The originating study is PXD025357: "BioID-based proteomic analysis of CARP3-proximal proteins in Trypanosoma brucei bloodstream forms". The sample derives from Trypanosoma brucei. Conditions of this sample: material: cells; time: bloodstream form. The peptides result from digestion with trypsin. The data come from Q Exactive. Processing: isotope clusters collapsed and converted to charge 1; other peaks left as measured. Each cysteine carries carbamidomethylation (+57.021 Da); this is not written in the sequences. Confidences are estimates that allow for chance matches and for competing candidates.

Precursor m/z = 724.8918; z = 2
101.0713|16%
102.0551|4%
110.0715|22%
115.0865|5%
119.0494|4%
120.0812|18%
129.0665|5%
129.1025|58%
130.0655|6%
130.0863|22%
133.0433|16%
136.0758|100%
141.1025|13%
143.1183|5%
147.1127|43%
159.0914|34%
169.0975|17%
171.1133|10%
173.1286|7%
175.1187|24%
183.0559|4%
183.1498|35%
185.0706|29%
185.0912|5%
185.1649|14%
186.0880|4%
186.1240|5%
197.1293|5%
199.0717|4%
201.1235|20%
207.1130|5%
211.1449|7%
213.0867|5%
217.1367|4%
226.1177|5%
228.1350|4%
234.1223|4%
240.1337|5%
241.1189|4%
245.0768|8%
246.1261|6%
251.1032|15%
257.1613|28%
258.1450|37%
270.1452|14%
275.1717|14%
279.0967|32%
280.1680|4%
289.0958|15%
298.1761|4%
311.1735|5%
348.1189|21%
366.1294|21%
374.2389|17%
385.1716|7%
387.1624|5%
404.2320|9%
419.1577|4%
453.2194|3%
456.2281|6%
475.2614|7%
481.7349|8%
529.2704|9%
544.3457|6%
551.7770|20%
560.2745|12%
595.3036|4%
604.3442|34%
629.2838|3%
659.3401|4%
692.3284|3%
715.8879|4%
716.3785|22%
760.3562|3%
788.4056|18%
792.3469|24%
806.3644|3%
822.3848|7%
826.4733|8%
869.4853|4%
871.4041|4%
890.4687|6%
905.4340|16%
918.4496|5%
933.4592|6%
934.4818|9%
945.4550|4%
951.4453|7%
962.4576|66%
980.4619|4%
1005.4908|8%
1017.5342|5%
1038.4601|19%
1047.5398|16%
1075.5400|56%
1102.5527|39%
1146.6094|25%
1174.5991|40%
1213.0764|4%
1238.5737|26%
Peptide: RDDEYILGIVQK (prob. 99%)
Calculated monoisotopic mass: 1447.7671 Da; Error: +1.3 ppm; Share of listed intensity explained: 44%; Bonds covered: 7 of 11; Observed mass: 1447.769 Da; Order not fixed by the main ion series: R1-D3, E4-I6
Peak identities:
101.0713,imm(Q)
102.0551,imm(E)
129.1025,y1-H2O
130.0863,y1-NH3
136.0758,imm(Y)
147.1127,y1
257.1613,y2-H2O
258.1450,y2-NH3
275.1717,y2
374.2389,y3
387.1624,b3
453.2194,b7^2
481.7349,b8^2
529.2704,b9-H2O^2
544.3457,y5
715.8879,precursor-H2O^2
716.3785,precursor-NH3^2
792.3469,b6
905.4340,b7
962.4576,b8
1047.5398,a9
1075.5400,b9
1146.6094,a10
1174.5991,b10